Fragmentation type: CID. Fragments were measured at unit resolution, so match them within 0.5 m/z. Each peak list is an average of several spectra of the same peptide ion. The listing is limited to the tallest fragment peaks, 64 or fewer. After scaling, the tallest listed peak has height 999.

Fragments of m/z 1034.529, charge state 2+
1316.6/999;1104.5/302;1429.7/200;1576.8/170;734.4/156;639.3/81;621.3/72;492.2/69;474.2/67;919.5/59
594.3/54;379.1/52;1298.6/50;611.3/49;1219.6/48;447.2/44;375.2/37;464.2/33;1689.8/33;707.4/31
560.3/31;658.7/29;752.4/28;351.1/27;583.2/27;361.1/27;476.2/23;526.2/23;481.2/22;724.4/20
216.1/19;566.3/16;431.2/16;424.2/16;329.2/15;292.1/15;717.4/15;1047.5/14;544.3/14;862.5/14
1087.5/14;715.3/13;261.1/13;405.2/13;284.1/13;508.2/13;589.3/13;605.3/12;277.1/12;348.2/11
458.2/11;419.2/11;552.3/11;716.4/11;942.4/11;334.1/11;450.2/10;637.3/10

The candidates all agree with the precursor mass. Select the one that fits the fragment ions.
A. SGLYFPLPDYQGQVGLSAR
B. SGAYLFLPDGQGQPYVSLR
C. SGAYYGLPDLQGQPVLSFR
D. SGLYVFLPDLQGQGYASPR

B, which is SGAYLFLPDGQGQPYVSLR.

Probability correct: 99%
Fragment assignments: b3 (216.1), a4 (351.1), b4-18 (361.1), y3 (375.2), b4 (379.1), a5 (464.2), b5 (492.2), a6 (611.3), b6-18 (621.3), y5 (637.3), b6 (639.3), y12^2+ (658.7), a7 (724.4), y6 or b7-18 (734.4), b7 (752.4), y7 (862.5), y8 (919.5), y10 (1104.5), y11 (1219.6), y12-18 (1298.6), y12 (1316.6), y13 (1429.7), y14 (1576.8), y15 (1689.8)